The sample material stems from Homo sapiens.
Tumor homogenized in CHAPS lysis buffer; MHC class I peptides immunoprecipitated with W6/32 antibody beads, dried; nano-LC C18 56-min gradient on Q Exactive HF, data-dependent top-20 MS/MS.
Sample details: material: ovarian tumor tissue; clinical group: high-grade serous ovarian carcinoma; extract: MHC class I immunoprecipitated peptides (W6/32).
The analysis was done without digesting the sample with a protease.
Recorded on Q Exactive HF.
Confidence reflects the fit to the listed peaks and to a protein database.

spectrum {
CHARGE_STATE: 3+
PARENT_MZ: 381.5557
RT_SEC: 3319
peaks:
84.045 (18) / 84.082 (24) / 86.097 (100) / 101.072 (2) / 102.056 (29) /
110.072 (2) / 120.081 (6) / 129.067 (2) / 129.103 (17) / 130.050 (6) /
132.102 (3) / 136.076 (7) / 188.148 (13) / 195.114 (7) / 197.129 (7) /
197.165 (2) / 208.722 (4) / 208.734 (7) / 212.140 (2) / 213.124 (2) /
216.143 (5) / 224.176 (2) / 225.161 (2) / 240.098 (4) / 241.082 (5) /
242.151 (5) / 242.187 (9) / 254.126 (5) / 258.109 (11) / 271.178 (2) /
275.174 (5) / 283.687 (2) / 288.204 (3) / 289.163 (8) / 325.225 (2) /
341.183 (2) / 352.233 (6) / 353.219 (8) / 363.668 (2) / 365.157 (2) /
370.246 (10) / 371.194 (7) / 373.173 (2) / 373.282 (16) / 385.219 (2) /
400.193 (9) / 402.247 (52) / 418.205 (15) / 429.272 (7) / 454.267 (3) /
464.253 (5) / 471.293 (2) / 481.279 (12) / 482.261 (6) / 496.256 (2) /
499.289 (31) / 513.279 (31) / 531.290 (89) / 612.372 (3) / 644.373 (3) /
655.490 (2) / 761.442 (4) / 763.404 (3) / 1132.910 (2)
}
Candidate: KLQELENRL
Match probability: 0.99
Could also be: none
Formula: C49H87N15O16 | Calculated monoisotopic mass: 1141.6455 Da | Mass error: -0.2 ppm | Intensity explained: 73% | Cleavages seen: 7 of 8 | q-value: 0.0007 | Residues whose order the peaks leave open: K1-L2
Labelled peaks:
E-H2O immonium 84.045
K-NH3 immonium 84.082
L/I immonium 86.097
Q immonium 101.072
E immonium 102.056
y1 132.102
b2-H2O 224.176
b2-NH3 225.161
int(QE-H2O) 240.098
int(LQ) 242.151
b2 242.187
int(QE) 258.109
y2-NH3 271.178
y2 288.204
b3-H2O 352.233
b3-NH3 353.219
b3 370.246
int(LQE) 371.194
y3-NH3 385.219
int(ENR) 400.193
y3 402.247
a4 471.293
b4-H2O 481.279
b4-NH3 482.261
b4 499.289
y4-H2O 513.279
y4 531.290
b5 612.372
y5 644.373